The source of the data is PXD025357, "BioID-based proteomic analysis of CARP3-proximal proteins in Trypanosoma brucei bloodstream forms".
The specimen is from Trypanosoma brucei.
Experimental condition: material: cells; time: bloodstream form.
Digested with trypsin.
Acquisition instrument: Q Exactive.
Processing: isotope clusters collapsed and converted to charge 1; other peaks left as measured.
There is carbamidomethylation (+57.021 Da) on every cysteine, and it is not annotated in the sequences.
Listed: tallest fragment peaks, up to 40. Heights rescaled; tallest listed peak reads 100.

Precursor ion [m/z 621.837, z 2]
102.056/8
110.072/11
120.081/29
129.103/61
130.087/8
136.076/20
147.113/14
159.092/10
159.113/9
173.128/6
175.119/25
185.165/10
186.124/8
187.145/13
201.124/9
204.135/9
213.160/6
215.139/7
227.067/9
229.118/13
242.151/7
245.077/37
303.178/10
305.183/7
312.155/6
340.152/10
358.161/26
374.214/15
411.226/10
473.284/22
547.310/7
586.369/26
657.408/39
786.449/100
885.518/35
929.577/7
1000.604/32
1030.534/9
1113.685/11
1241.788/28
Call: EDLVEALVAGAR
Est. probability: 99%
PTMs: none
Formula: C53H91N15O19
Bonds covered: 9 of 11
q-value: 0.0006
Assigned peaks:
ion	m/z
y(1)	175.119
y(3)	303.178
y(4)	374.214
y(5)	473.284
y(6)	586.369
y(7)	657.408
y(8)	786.449
y(9)	885.518
b(2)	245.077
b(3)	358.161
b(2)-H2O	227.067
b(3)-H2O	340.152
a(1)	102.056
internal-LV-CO	185.165
internal-DL-CO	201.124
internal-LV	213.160
internal-DL	229.118